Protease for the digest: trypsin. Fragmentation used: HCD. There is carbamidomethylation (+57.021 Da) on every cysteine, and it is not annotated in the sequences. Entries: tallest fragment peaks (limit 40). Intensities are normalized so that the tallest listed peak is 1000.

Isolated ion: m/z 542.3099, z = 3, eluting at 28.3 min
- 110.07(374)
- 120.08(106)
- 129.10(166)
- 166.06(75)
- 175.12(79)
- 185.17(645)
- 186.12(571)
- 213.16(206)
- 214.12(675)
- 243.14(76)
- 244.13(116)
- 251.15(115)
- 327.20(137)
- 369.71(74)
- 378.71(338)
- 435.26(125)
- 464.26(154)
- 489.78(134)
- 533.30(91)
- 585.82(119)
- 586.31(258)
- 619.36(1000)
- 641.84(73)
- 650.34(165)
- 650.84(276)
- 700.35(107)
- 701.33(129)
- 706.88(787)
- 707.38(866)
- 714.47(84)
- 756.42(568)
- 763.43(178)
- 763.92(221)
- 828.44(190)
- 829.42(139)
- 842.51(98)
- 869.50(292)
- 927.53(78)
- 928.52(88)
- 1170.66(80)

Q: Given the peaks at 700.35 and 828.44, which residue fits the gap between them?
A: That is a gap of 128.09, so it matches lysine (K) (residue mass 128.09).

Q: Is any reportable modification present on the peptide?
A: No, none to report.

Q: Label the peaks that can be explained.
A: y1 +R (175.12), y4 +FYT (586.31), y5 +N (700.35), y6 +K (828.44), y7^2 +V (464.26), y9^2 +DK (585.82), y10^2 +E (650.34), y11^2 +L (706.88), y12^2 +I (763.43), b2 +VI (213.16), a2 (185.17), Imm-F (120.08)

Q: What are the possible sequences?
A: VILEDKVKNFYTR
Posterior probability: 99%